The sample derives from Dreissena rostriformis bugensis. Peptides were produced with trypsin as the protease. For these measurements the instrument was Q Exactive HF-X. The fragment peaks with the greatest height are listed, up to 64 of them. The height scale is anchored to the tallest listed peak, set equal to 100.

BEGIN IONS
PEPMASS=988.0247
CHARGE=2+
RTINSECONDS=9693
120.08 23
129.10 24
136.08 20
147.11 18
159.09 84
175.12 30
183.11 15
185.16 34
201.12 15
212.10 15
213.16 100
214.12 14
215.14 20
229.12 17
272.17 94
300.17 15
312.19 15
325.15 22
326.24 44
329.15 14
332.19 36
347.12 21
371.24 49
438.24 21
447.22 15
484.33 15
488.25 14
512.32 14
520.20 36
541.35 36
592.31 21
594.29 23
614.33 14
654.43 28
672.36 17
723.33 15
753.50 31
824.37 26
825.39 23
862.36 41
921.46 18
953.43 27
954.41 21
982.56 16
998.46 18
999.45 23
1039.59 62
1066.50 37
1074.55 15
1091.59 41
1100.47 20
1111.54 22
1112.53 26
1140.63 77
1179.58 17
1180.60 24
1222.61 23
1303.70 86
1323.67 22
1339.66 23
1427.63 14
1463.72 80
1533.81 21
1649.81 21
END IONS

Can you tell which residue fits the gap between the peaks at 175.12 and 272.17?
Difference 97.05, in line with proline (P) (residue mass 97.05).

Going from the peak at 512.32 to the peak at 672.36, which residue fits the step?
Difference 160.04, in line with cysteine (C) with carbamidomethylation (residue mass 160.03).

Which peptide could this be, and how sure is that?
VLLWC[+57.0215]YTGNDVLGLVPR [almost certain, 99%]

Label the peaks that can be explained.
immonium Y (136.08) | immonium W (159.09) | y1 (175.12) | a2 (185.16) | b2 (213.16) | y2 (272.17) | LW internal (300.17) | b3 (326.24) | NDV internal (329.15) | WC[+57.0215] internal (347.12) | y3 (371.24) | y4 (484.33) | b4 (512.32) | y5 (541.35) | y6 (654.43) | b5 (672.36) | y7 (753.50) | y9 (982.56) | y10 (1039.59) | y11 (1140.63) | y12 (1303.70) | y13 (1463.72) | y14 (1649.81)

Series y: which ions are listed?
y1, y2, y3, y4, y5, y6, y7, y9, y10, y11, y12, y13 and y14.

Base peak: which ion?
The peak at m/z 213.16 is the ion b2, which here means the first 2 residues (VL), charge 1+.

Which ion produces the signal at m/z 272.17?
The annotation at m/z 272.17 is y2, which stands for the last 2 residues (PR), charge 1+.

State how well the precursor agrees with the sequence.
Since the calculated m/z is 988.0271, the error works out to -2.5 ppm.